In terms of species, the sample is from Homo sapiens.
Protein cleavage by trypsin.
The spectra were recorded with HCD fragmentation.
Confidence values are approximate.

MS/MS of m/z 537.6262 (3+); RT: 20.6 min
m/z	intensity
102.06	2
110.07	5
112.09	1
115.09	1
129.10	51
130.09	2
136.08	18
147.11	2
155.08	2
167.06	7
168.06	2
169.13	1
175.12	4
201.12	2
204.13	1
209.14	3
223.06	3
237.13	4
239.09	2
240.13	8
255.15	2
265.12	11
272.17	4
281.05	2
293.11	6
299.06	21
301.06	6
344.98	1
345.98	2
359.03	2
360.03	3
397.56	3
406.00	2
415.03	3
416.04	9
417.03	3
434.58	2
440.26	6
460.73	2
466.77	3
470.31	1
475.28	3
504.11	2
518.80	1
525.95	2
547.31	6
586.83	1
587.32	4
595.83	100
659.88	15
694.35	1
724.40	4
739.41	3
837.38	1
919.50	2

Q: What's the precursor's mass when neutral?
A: Using (m/z − 1.00728) × 3, the mass is 1609.857 Da.

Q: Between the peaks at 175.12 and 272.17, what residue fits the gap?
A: Observed 97.05, residue mass 97.05, matched to proline (P).

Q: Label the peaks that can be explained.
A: {"175.12": "y1", "272.17": "y2", "470.31": "y4", "475.28": "y8²⁺", "518.80": "y9²⁺", "547.31": "y10²⁺", "595.83": "y11²⁺", "397.56": "y11³⁺", "659.88": "y12²⁺", "440.26": "y12³⁺", "724.40": "y13²⁺", "293.11": "b2", "255.15": "y2-NH3", "466.77": "y8-NH3²⁺", "586.83": "y11-H2O²⁺", "587.32": "y11-NH3²⁺", "265.12": "a2", "155.08": "PG internal", "102.06": "imm(E)", "112.09": "imm(R-NH3)", "136.08": "imm(Y)"}

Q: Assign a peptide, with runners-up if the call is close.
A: YEKPGSPPREVVPR
How sure: 99%
Other possibilities: nothing close